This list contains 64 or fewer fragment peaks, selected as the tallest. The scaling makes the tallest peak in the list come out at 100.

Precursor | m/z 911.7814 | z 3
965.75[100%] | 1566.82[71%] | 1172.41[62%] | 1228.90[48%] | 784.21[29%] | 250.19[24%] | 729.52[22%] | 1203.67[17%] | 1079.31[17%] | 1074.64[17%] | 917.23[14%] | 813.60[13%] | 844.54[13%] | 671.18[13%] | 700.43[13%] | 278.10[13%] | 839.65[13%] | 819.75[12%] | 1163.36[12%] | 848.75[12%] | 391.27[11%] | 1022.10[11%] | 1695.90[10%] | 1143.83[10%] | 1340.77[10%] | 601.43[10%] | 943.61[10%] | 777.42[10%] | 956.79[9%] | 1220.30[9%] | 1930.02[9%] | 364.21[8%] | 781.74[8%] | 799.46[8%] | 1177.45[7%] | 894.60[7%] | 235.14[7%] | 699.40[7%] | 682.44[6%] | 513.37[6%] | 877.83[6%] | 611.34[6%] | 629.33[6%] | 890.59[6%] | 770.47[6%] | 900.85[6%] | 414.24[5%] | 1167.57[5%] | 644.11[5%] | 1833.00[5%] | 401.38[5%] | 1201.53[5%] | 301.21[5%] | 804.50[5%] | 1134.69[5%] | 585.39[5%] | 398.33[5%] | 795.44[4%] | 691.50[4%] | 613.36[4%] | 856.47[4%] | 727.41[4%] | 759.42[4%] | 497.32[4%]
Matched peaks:
401.38	y3
601.43	y5
301.21	y5++
729.52	y6
844.54	y7
943.61	y8
1074.64	y9
1203.67	y10
1340.77	y11
671.18	y11++
1566.82	y13
784.21	y13++
1695.90	y14
848.75	y14++
1833.00	y15
917.23	y15++
1930.02	y16
965.75	y16++
644.11	y16+++
1022.10	y17++
1079.31	y18++
1143.83	y19++
1172.41	y20++
781.74	y20+++
1228.90	y21++
819.75	y21+++
278.10	b2
391.27	b3
691.50	b6
804.50	b7
1167.57	b10
513.37	y4-NH3
839.65	y14-H2O++
1134.69	y19-H2O++
1163.36	y20-H2O++
250.19	a2
First choice: NYLGENLPHEPEHEMVDKAELLR - 0.99
Elemental formula: C119H185N33O39S
Backbone bonds with an ion: 17 of 22
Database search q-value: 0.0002
Observed mass: 2732.322 Da
Order not fixed by the main ion series: N1-Y2, P11-E12, A19-E20, L21-R23

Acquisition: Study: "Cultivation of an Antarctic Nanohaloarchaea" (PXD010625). Conditions of this sample: run type: fraction series; organism: Candidatus Nanohaloarchaeum antarcticus with Halorubrum lacusprofundi (enrichment co-culture); material: cells (whole cell protein extract); extract: SDS-PAGE gel slice, in-gel trypsin digest; fraction: gel slice 95-175 kDa. Digestion protease: trypsin. These spectra were measured on Orbitrap Fusion Lumos. Expect fragment mass errors of up to 0.5 m/z.